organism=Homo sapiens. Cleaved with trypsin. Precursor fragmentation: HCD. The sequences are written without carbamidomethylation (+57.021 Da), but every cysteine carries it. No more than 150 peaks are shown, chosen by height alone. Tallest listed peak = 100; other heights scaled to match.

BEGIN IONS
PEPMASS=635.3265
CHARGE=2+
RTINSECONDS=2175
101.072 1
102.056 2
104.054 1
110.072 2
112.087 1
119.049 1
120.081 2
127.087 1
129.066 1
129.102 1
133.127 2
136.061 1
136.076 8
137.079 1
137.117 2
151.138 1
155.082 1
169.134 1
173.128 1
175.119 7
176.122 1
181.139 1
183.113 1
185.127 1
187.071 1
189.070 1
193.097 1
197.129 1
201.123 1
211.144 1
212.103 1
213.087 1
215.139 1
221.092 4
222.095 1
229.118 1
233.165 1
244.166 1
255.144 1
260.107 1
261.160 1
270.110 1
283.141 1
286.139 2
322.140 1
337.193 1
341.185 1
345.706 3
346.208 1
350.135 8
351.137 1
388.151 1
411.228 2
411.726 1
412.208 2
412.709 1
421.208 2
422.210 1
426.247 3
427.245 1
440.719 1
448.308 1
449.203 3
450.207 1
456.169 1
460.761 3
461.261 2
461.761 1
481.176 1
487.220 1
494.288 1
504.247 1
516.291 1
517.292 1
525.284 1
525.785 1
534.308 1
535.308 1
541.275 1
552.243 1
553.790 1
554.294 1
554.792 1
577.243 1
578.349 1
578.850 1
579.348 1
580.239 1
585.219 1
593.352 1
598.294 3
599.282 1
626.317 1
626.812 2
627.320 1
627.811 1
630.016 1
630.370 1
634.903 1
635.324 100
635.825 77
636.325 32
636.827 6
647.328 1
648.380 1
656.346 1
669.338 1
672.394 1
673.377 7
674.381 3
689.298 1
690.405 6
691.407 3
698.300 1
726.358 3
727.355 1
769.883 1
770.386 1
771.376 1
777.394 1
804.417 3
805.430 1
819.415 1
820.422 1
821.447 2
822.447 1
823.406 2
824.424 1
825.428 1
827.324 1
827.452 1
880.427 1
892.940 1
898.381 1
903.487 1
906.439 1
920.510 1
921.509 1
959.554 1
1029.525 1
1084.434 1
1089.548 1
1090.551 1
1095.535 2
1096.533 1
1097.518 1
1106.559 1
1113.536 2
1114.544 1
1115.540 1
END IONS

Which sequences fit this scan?
YGEVMPVYRR - 99%

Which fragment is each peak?
102.06 is immonium E, 104.05 is immonium M, 112.09 is immonium R-NH3, 136.08 is immonium Y, 137.08 is immonium Y isotope, 169.13 is int. PV-CO, 175.12 is y1, 176.12 is y1 isotope, 187.07 is int. GE, 193.10 is a2, 197.13 is int. PV, 201.12 is int. EV-CO, 221.09 is b2, 222.10 is b2 isotope, 229.12 is int. EV, 286.14 is int. GEV, 322.14 is a3, 337.19 is y5-NH3++, 345.71 is y5++, 346.21 is y5++ isotope, 350.14 is b3, 351.14 is b3 isotope, 411.23 is y6++, 411.73 is y6++ isotope, 421.21 is a4, 422.21 is a4 isotope, 449.20 is b4, 450.21 is b4 isotope, 460.76 is y7++, 461.26 is y7++ isotope, 461.76 is y7++ 2nd isotope, 494.29 is y3, 516.29 is int. PVYR, 517.29 is int. PVYR isotope, 525.28 is y8++, 525.79 is y8++ isotope, 553.79 is y9++, 554.29 is y9++ isotope, 554.79 is y9++ 2nd isotope, 580.24 is b5, 593.35 is y4, 626.32 is p-H2O++, 626.81 is p-NH3++, 635.32 is p++, 635.83 is p++ isotope, 636.33 is p++ 2nd isotope, 636.83 is p++ 3rd isotope, 673.38 is y5-NH3, 674.38 is y5-NH3 isotope, 690.41 is y5, 691.41 is y5 isotope, 804.42 is y6-NH3, 821.45 is y6, 822.45 is y6 isotope, 903.49 is y7-NH3, 920.51 is y7, 921.51 is y7 isotope, 1089.55 is y9-NH3, 1090.55 is y9-NH3 isotope, 1095.54 is b9, 1096.53 is b9 isotope

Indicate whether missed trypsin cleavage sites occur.
1 skipped, after R9.

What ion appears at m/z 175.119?
Ion y1 is the peak at m/z 175.119: the last residue (R), charge 1+.